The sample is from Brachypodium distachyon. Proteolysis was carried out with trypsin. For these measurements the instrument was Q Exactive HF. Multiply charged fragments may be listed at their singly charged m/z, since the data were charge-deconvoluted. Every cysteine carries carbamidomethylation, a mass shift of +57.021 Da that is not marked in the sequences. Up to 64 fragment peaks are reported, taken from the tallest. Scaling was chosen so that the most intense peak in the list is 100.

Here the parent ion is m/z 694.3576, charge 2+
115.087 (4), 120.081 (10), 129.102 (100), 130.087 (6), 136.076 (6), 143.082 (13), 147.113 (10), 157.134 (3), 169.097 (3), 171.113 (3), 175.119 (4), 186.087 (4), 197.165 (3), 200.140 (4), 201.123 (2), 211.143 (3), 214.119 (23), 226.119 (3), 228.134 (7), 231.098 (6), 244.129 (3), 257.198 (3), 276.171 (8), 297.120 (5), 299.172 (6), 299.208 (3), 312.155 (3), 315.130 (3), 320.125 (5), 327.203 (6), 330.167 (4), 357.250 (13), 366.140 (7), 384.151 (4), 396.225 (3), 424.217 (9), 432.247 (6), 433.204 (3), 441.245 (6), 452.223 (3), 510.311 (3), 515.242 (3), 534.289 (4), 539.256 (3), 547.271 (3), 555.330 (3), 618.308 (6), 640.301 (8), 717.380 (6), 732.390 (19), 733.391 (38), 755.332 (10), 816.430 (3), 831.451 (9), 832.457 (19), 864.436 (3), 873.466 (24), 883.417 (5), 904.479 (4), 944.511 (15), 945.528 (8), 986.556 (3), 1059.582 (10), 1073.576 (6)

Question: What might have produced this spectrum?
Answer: EGQSIGVVADGLDK
Assignment confidence: almost certain
Other contenders: nothing close

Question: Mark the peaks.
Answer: 147.113 y1, 432.247 y4, 547.271 y5, 618.308 y6, 717.380 y7, 816.430 y8, 873.466 y9, 986.556 y10, 1073.576 y11, 315.130 b3, 515.242 b5, 129.102 y1-H2O, 130.087 y1-NH3, 244.129 y2-H2O, 297.120 b3-H2O, 384.151 b4-H2O